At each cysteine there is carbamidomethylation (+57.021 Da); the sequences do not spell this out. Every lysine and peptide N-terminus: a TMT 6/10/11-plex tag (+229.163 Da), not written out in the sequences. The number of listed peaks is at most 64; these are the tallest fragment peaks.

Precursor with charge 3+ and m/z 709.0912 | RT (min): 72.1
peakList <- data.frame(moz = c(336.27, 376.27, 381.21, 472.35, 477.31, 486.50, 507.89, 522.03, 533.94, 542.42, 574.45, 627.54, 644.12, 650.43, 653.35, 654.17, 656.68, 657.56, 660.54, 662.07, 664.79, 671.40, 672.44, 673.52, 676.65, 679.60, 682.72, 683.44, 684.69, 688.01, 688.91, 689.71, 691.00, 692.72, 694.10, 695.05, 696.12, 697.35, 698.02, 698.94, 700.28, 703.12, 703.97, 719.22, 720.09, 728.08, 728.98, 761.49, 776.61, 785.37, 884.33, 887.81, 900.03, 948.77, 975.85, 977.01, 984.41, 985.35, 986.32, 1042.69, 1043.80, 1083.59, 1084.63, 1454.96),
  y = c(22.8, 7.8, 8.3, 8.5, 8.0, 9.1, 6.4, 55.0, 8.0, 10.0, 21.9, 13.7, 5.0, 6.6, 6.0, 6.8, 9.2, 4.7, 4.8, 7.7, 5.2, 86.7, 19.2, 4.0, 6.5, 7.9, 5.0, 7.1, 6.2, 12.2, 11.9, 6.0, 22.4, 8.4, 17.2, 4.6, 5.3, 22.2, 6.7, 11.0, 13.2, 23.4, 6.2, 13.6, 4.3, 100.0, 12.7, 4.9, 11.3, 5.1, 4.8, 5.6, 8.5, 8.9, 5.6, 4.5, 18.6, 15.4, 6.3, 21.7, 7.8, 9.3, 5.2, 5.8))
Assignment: SSKPLAPNSNPPTK
Confidence in the match: 0.99
Modified residues: only the fixed ones
Formula: C86[13C]12H164N21[15N]3O27
Calculated monoisotopic mass: 2124.2511 Da
Precursor mass error: +0.3 ppm
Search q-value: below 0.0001
Source protein: Zinc finger E-box-binding homeobox 2 (ZEB2, O60315)
Fragment annotation: 477.31 = y2 | 574.45 = y3 | 671.40 = y4 | 336.27 = y4^2 | 785.37 = y5 | 1083.59 = y8 | 542.42 = y8^2 | 761.49 = b3 | 381.21 = b3^2 | 486.50 = b5^2 | 1042.69 = b6 | 522.03 = b6^2 | 627.54 = b8^2 | 1454.96 = b10 | 728.08 = b10^2 | 776.61 = b11^2 | 653.35 = y4-H2O | 662.07 = b9-H2O^2 | 719.22 = b10-H2O^2 | 703.12 = p-H2O^3 | 672.44 = y4 M+1 | 1043.80 = b6 M+1 | 1084.63 = y8 M+1

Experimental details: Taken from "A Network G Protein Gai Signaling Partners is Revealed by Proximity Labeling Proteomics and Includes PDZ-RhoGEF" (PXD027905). Origin (species): Homo sapiens. The protease here was trypsin. Instrument = Orbitrap Fusion; fragmentation = CID. Fragment m/z values are accurate only to about 0.5.